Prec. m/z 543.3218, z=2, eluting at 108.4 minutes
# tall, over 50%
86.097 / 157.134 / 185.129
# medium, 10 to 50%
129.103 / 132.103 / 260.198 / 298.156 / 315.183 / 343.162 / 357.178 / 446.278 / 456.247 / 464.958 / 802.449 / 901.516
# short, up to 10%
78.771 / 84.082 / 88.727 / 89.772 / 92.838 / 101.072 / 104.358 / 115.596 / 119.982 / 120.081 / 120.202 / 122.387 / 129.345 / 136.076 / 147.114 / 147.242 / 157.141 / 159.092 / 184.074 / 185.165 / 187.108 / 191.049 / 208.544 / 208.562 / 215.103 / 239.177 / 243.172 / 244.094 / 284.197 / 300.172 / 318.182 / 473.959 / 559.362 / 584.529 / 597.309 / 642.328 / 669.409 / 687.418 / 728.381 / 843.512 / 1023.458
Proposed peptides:
  ALVDQLWKL - 99%
Formula: C52H84N12O13 | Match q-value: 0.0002 | Protein: Transcription initiation factor TFIID subunit 2 (TAF2, Q6P1X5) | Organism: Homo sapiens | Precursor neutral mass: 1084.629 Da | Order not fixed by the main ion series: A1-L2
Interpreted peaks: 84.082 is imm K-NH3 | 86.097 is imm L/I | 101.072 is imm Q | 132.103 is y1 | 157.134 is a2 | 159.092 is imm W | 185.129 is b2 | 187.108 is int(VD-CO) | 215.103 is int(VD) | 243.172 is y2-NH3 | 244.094 is int(DQ) | 260.198 is y2 | 284.197 is b3 | 300.172 is int(LW) | 315.183 is int(WK) | 343.162 is int(VDQ) | 357.178 is int(DQL) | 446.278 is y3 | 456.247 is int(LVDQ) | 559.362 is y4 | 687.418 is y5 | 802.449 is y6 | 901.516 is y7

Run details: In terms of species, the sample is from Homo sapiens. Conditions of this sample: material: ovarian tumor tissue; clinical group: high-grade serous ovarian carcinoma; extract: MHC class I immunoprecipitated peptides (W6/32). Peptides analyzed as is, no protease digest. MS instrument: Q Exactive HF.